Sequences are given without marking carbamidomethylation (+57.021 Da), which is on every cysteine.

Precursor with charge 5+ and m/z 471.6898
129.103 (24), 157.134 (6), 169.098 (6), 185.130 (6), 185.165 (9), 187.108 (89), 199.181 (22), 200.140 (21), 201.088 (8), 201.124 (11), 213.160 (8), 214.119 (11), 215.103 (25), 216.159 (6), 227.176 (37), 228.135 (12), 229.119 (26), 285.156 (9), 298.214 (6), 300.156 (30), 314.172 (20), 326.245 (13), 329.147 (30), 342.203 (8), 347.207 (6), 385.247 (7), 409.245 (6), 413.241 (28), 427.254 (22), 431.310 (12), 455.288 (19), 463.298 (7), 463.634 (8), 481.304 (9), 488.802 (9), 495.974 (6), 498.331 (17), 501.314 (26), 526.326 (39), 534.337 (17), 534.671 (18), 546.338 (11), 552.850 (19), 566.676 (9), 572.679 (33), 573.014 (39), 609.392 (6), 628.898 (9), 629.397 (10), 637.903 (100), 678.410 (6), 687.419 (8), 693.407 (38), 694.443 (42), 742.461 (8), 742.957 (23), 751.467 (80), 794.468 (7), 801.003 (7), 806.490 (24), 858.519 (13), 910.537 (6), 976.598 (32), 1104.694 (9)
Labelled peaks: 129.10 = y1-H2O | 157.13 = AL-CO internal | 185.13 = AL internal | 185.17 = LV-CO internal | 187.11 = DV-CO internal | 199.18 = a2 | 200.14 = NI-CO internal | 201.09 = EA internal | 201.12 = VE-CO internal | 213.16 = LV internal | 214.12 = VN internal | 215.10 = DV internal | 216.16 = y3^2+ | 227.18 = b2 | 228.14 = NI internal | 229.12 = VE internal | 285.16 = NIG internal | 300.16 = VEA internal | 314.17 = EAL internal | 326.25 = b3 | 329.15 = DVN internal | 342.20 = LVE internal | 347.21 = y5^2+ | 413.24 = LVEA internal | 431.31 = y3 | 455.29 = b4 | 463.30 = y12^3+ | 463.63 = y12^3+ 13C | 488.80 = y8^2+ | 498.33 = a5 | 501.31 = y13^3+ | 526.33 = b5 | 534.34 = y14^3+ | 534.67 = y14^3+ 13C | 546.34 = y4 | 552.85 = y9^2+ | 572.68 = y15^3+ | 573.01 = y15^3+ 13C | 609.39 = y10^2+ | 628.90 = y11-H2O^2+ | 629.40 = y11-H2O^2+ 13C | 637.90 = y11^2+ | 693.41 = y5 | 694.44 = y12^2+ | 742.46 = y13-H2O^2+ | 742.96 = y13-NH3^2+ | 751.47 = y13^2+ | 801.00 = y14^2+ | 806.49 = y6 | 858.52 = y15^2+ | 976.60 = y8 | 1104.69 = y9
ID: LLVEALDVNIGIKGLIFDRKK
Probability: 0.99
Modifications: none | Chemical formula: C109H188N28O29 | Theoretical neutral mass: 2353.4097 Da | Error: +1.2 ppm | Matched intensity: 92% | Protein: Gamma-butyrobetaine dioxygenase (BBOX1, O75936) | Residues: 53-73

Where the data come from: The sample was taken from Homo sapiens. The proteins had been digested by trypsin. Fragmentation was carried out by HCD.